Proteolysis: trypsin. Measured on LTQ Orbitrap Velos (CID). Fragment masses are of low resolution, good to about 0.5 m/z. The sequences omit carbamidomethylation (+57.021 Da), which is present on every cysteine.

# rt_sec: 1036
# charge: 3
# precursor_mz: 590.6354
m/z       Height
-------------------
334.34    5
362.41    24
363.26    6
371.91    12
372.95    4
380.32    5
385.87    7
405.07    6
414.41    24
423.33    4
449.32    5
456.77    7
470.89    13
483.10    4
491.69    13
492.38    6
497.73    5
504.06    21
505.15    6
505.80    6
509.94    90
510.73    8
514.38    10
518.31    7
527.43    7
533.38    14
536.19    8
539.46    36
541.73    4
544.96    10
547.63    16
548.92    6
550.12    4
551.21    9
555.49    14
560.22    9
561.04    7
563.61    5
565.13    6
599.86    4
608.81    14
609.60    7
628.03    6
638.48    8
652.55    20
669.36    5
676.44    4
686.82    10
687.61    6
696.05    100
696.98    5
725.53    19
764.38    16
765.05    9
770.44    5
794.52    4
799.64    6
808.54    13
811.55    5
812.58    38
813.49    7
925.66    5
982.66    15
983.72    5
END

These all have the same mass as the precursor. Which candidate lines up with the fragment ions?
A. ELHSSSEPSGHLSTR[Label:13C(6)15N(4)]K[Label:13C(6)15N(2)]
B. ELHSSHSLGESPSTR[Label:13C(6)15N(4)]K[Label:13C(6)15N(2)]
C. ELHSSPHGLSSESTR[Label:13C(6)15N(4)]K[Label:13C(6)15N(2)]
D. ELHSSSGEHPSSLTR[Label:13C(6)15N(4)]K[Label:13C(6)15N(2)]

Answer: C, ELHSSPHGLSSESTR[Label:13C(6)15N(4)]K[Label:13C(6)15N(2)]. How many b and y ions match? 11 for A, 8 for B, 15 for C and 10 for D.

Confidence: very high, 99%
Fragment matches:
y5	638.48
y6	725.53
y7	812.58
y8	925.66
y9	982.66
y10^2	560.22
y11^2	608.81
y12^2	652.55
y13^2	696.05
y14^2	764.38
y14^3	509.94
b3	380.32
b8^2	423.33
b15^2	808.54
b15^3	539.46
y7-H2O	794.52
b3-H2O	362.41
b4-H2O	449.32
b7-H2O	770.44
b8-H2O^2	414.41
b9-H2O^2	470.89
b10-H2O^2	514.38
b3-H2O iso1	363.26
y7 iso1	813.49
y9 iso1	983.72